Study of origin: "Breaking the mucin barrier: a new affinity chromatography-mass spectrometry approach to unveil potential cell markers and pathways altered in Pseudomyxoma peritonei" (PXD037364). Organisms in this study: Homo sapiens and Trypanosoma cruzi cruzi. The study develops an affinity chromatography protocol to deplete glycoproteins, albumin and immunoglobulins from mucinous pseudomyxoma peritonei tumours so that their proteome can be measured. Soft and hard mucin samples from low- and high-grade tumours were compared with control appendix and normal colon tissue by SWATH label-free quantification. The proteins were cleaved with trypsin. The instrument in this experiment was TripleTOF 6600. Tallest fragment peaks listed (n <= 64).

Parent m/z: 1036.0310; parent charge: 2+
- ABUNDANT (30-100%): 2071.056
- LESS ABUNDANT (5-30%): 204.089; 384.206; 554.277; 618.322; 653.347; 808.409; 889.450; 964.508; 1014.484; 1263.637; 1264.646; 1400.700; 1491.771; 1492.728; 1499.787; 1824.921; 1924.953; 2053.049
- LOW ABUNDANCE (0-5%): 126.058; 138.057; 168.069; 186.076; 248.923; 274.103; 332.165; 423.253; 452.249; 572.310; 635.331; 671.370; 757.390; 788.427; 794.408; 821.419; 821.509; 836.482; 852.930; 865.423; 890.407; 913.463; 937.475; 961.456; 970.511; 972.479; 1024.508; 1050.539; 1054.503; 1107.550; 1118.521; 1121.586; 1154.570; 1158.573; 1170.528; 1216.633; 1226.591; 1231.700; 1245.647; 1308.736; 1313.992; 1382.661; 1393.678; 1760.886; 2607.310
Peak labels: b3 384.206, y4 452.249, y10^2 554.277, b6-H2O 653.347, b7 808.409, b8 865.423, b17^2 889.450, y8 913.463, b9 964.508, y9 1050.539, y10 1107.550, b11 1158.573, y12-H2O 1245.647, y12 1263.637, y13 1400.700, b14 1491.771, y14 1499.787, y17 1824.921, b18 1924.953, parent 2071.056
Likeliest peptide: FVHTSVHGVGHSFVQSAFK (prob. 0.99)
Molecular formula: C96H139N27O25 | Theoretical neutral mass: 2070.0435 Da | Error: +1.9 ppm | Backbone bonds with an ion: 13 of 18 | Species: Homo sapiens | Observed mass: 2070.047 Da | Residues the ladder does not order: F1-V2, T4-S5, S12-V14, S16-A17